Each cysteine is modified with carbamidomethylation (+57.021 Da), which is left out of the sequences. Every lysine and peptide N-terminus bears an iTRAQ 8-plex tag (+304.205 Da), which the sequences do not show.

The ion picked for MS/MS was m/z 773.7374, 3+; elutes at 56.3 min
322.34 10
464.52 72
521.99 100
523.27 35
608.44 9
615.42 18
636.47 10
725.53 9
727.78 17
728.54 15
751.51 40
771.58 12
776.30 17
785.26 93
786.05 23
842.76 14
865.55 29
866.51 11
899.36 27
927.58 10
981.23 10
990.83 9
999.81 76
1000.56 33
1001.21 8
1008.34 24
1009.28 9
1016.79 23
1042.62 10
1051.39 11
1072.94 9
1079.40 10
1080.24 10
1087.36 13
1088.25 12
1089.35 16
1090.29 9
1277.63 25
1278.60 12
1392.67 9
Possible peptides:
1) W[Dioxidation]IDNPTVDDRGVGQAAIR, probability 90%
Mods: dioxidation on W1
Precursor error: -0.8 ppm
Share of listed intensity explained: 65%
Bond coverage: 11 of 17
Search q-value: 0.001
Observed mass: 2318.190 Da
Residues the ladder does not order: P5-D8, G11-V12, G13-A15
Ion assignments:
- 521.99: y10++
- 785.26: y15++
- 464.52: y9++
- 751.51: b3
- 523.27: b1
- 865.55: b4
- 899.36: y17++
- 1277.63: b8
- 1016.79: b16++
- 615.42: y6
- 727.78: y14++
- 842.76: y16++
- 1278.60: b8 isotope
- 771.58: y8
- 866.51: b4 isotope
- 1042.62: y10
- 636.47: b2
- 927.58: y9
- 981.23: b15++
- 608.44: a2
- 1072.94: b17++
- 1392.67: b9

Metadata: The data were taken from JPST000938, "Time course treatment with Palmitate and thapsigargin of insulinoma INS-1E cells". The sample was prepared from Rattus rattus. Sample conditions: material: INS-1E insulinoma cells; strain: INS-1E. The digesting enzyme was trypsin. Peptides were fragmented with CID and the spectra were recorded on LTQ Orbitrap Velos. Expect fragment mass errors of up to 0.5 m/z.